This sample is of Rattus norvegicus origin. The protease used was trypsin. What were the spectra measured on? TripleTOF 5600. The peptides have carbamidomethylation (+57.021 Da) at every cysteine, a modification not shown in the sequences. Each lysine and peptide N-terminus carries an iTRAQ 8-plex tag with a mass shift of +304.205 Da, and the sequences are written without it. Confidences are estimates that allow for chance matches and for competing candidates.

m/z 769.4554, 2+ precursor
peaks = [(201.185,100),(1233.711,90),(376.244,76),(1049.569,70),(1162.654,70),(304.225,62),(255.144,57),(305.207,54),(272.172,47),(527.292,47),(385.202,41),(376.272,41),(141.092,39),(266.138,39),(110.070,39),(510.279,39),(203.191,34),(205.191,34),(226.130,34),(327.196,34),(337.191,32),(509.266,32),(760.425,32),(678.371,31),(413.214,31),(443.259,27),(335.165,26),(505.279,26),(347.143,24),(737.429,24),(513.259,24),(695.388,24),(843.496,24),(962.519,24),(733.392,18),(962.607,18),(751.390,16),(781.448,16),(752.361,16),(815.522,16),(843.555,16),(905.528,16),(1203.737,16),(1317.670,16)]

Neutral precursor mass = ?
1536.896 Da. Working: subtract the proton mass 1.00728 from the m/z, then multiply by 2.

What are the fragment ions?
272.172 (y(2) +PR) | 527.292 (y(5) +PAS) | 695.388 (y(7) +PA) | 905.528 (y(9) +PL) | 1049.569 (y(11) +SG) | 1162.654 (y(12) +I) | 376.244 (b(1) +A) | 255.144 (y(2)-NH3) | 413.214 (y(4)-NH3)

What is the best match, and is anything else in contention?
1. AISGPLPAPASPR: secure, 99%